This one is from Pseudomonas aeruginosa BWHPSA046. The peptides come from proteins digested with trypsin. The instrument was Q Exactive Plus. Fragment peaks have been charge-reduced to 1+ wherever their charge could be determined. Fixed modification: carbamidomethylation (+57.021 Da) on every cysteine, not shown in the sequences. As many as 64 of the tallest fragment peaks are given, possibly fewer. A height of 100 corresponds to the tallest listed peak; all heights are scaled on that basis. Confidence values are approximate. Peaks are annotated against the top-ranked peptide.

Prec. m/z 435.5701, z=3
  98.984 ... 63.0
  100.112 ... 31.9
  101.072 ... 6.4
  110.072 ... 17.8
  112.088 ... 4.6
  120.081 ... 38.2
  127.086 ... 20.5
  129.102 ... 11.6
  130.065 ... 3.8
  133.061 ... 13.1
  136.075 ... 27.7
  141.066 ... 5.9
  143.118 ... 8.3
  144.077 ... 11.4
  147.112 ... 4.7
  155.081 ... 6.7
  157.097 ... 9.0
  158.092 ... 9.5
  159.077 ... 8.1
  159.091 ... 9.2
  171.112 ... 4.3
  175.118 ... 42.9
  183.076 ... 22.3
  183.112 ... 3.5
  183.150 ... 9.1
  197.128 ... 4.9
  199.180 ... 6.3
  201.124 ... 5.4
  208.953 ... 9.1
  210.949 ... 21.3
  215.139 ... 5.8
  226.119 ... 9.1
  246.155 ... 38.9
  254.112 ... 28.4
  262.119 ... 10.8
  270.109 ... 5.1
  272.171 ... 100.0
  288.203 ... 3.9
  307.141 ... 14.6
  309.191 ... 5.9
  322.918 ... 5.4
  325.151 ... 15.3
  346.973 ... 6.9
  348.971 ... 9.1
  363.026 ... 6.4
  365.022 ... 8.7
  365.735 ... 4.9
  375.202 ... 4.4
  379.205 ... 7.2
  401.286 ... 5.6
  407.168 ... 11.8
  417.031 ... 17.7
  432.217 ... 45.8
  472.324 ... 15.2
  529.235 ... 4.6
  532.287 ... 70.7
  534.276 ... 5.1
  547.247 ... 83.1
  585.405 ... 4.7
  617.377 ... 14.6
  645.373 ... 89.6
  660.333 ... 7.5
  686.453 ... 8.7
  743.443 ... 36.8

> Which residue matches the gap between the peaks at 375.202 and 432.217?
The gap is 57.015, which matches glycine (G), residue mass 57.021.

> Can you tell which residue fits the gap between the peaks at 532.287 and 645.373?
Measured gap 113.086 versus residue mass 113.084: a match to leucine or isoleucine (L/I).

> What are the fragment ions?
175.12 -> y1; 246.16 -> y2; 375.20 -> y3; 432.22 -> y4; 547.25 -> y5; 660.33 -> y6; 532.29 -> b4; 645.37 -> b5; 158.09 -> y1-NH3; 529.24 -> y5-H2O; 144.08 -> b2-NH3²⁺; 617.38 -> a5; 112.09 -> immonium R-NH3; 120.08 -> immonium F

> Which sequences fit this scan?
FRVELLDGEAR
Est. probability: 0.99

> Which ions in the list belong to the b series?
b4 and b5.

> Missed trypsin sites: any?
The chain stayed uncut after R2, which makes 1.